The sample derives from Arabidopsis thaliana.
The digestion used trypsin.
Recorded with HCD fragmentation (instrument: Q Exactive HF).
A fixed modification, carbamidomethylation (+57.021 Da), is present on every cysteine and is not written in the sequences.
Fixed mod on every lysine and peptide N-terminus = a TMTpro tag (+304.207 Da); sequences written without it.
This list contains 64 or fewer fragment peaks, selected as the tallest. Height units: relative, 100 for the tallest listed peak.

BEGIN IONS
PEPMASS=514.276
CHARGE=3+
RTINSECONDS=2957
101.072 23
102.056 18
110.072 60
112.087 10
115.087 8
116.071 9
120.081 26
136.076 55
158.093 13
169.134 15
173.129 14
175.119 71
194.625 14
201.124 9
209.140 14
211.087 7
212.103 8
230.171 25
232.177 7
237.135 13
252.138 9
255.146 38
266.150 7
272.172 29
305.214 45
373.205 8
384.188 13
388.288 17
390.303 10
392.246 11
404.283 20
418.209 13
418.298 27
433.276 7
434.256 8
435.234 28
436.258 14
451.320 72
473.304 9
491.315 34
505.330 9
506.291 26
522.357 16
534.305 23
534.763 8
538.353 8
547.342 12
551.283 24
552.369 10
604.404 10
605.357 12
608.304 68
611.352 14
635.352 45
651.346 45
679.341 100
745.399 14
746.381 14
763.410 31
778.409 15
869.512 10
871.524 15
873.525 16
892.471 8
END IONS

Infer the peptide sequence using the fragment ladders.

From precursor m/z 514.276 and charge 3+, the neutral mass comes to 1539.806 Da.

y series from the C-terminal end, starting value H2O + H+ (19.018):
y1 175.119: +156.101 = R
y2 272.172: +97.053 = P
y3 435.234: +163.062 = Y
y4 534.305: +99.071 = V
y5 635.352: +101.047 = T
y6 763.410: +128.058 = Q
From the last y ion to the whole peptide (MH+): 777.40 = an unresolved gap

b ladder as read from the N-terminus, with a proton (1.007) as the base:
b1 436.258: +435.251 = M with the terminal +304.21
b2 551.283: +115.025 = D
b3 608.304: +57.021 = G
b4 679.341: +71.037 = A
b5 778.409: +99.068 = V

Assigned peptide MDGAVQTVYPR, theoretical mass 1539.804 Da.

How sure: 99%
Ions assigned: 101.072 immonium Q; 112.087 immonium R-NH3; 136.076 immonium Y; 158.093 y1-NH3; 173.129 int. TV-CO; 175.119 y1; 201.124 int. TV; 255.146 y2-NH3; 272.172 y2; 305.214 cleaved tag; 373.205 y6-H2O++; 418.209 y3-NH3; 435.234 y3; 436.258 b1; 534.305 y4; 551.283 b2; 608.304 b3; 635.352 y5; 651.346 a4; 679.341 b4; 745.399 y6-H2O; 746.381 y6-NH3; 763.410 y6; 778.409 b5